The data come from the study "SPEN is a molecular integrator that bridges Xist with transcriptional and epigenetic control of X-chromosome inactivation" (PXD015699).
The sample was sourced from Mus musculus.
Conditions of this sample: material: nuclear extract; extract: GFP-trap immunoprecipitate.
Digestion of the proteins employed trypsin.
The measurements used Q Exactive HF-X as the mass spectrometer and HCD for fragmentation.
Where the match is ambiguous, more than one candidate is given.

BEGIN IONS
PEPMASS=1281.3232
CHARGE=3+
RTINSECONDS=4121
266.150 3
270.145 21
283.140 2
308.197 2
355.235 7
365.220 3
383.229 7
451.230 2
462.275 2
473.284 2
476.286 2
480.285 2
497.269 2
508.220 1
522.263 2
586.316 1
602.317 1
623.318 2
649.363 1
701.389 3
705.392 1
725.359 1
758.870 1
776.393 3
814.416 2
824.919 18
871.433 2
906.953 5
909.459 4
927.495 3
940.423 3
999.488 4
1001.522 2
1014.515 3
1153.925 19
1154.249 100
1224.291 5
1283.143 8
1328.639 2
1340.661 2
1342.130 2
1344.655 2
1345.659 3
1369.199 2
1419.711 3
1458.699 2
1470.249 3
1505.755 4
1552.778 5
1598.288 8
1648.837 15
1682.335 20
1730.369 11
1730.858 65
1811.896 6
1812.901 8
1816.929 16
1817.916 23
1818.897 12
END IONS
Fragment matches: 473.28: y4+ | 602.32: y5+ +E | 701.39: y6+ +V | 927.50: y8+ +PE | 1014.52: y9+ +S | 776.39: y14++ | 1648.84: y15+ +P | 824.92: y15++ | 1816.93: y17+ +PA | 1001.52: y19++ +GK | 1730.37: y33++ | 270.15: b3+ +TAP | 383.23: b4+ +L | 480.29: b5+ +P | 705.39: b8+ +PAG | 1340.66: y12-NH3+ | 365.22: b4-H2O+ | 462.28: b5-H2O+ | 355.24: a4+ | 266.15: PPA internal | 308.20: PLP internal | 451.23: PPAGQ internal | 476.29: PLPPA internal | 508.22: TFQM internal
Proposed peptide: TAPLPPAGQATTFQMTLNGKPAPPPQSQSPEVEQLGR
Estimated confidence: 0.90
Also possible: nothing close
Modifications: none; Elemental formula: C168H269N47O54S; Bond coverage: 13 of 36; Protein match: Nuclear pore complex protein Nup98-Nup96 (Nup98, Q6PFD9); Species: Mus musculus; Measured neutral mass: 3840.948 Da; Residues whose order the peaks leave open: T1-P3, P6-G8, Q9-N18, G19-K20, P21-A22, P24-Q28, P30-E31, Q34-R37